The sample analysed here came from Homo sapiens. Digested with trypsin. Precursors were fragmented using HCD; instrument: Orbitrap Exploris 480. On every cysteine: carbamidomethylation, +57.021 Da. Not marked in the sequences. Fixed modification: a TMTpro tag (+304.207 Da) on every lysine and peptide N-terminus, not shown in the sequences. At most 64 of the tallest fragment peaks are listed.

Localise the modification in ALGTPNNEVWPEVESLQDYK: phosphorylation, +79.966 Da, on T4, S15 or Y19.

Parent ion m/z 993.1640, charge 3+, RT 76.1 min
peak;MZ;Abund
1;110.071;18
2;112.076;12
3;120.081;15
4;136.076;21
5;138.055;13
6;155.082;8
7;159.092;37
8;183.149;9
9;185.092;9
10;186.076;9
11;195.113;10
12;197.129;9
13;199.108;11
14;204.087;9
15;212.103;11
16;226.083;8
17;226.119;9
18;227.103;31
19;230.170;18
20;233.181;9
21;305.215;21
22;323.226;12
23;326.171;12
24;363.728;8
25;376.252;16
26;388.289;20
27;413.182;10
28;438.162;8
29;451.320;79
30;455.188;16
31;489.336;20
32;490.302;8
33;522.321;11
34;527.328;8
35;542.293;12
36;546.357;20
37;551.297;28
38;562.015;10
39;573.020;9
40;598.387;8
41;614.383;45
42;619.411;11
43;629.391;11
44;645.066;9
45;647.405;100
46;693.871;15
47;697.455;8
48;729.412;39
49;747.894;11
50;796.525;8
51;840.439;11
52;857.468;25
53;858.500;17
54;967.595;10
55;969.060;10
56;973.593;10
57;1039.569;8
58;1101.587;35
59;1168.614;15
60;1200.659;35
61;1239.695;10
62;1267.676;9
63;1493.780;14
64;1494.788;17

The site is S15, and the peptide is written ALGTPNNEVWPEVES[Phospho]LQDYK. Ion(s) y(2) at 614.383, y(3) at 729.412 and y(4) at 857.468: match for S15, no match for Y19. Compatible with b(4) at 647.405, b(8) at 1101.587 and b(9) at 1200.659: S15. Not compatible: T4.

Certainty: 99%
Ion assignments: 136.08 Y immonium; 159.09 W immonium; 199.11 int(TP); 212.10 int(PN); 227.10 int(PE); 305.22 intact tag; 326.17 int(PEV); 376.25 b(1); 413.18 int(WPE); 451.32 y(1); 455.19 int(PNNE); 489.34 b(2); 546.36 b(3); 614.38 y(2); 619.41 a(4); 629.39 b(4)-H2O; 647.41 b(4); 729.41 y(3); 840.44 y(4)-NH3; 857.47 y(4); 858.50 b(6); 1039.57 y(6)-H3PO4; 1101.59 b(8); 1168.61 y(7)-H3PO4; 1200.66 b(9); 1267.68 y(8)-H3PO4; 1493.78 y(10)-H3PO4; 1494.79 y(10)-H3PO4 isotope